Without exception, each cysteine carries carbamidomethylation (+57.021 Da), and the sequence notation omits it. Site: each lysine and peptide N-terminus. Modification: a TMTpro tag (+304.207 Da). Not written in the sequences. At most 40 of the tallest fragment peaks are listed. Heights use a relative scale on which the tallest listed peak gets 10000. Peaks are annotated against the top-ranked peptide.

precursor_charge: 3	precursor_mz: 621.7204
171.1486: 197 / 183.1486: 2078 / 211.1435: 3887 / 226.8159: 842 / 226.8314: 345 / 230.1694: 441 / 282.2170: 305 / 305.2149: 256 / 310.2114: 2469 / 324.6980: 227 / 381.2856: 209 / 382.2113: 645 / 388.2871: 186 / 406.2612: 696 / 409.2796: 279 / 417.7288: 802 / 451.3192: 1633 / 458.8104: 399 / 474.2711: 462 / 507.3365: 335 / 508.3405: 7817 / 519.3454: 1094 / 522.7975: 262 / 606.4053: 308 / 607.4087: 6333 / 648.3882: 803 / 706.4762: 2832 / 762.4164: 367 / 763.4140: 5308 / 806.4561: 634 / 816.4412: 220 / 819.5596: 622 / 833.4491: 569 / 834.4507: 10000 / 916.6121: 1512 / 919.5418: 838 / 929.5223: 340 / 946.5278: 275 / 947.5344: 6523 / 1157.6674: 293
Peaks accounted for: 451.32 [y1 +K], 508.34 [y2 +G], 607.41 [y3 +V], 706.48 [y4 +V], 819.56 [y5 +L], 916.61 [y6 +P], 458.81 [y6++], 406.26 [b1 +T], 519.35 [b2 +L], 648.39 [b3 +E], 763.41 [b4 +D], 834.45 [b5 +A], 947.53 [b6 +I], 1157.67 [b8 +PL], 816.44 [b5-H2O], 929.52 [b6-H2O], 806.46 [a5], 919.54 [a6], 183.15 [int. IP-CO], 211.14 [int. IP], 310.21 [int. PLV], 409.28 [int. PLVV], 305.21 [whole tag]
Best candidate: TLEDAIPLVVGK
Confidence: 99%
Runners-up: n/a
Modifications: only the fixed ones; Formula: C73[13C]14H149N15[15N]4O24; Matched intensity: 89%; Cleavages seen: 11 of 11; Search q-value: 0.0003; Neutral mass: 1862.139 Da; Order not fixed by the main ion series: none

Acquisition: Digestion was done with trypsin. Measured on Orbitrap Fusion Lumos.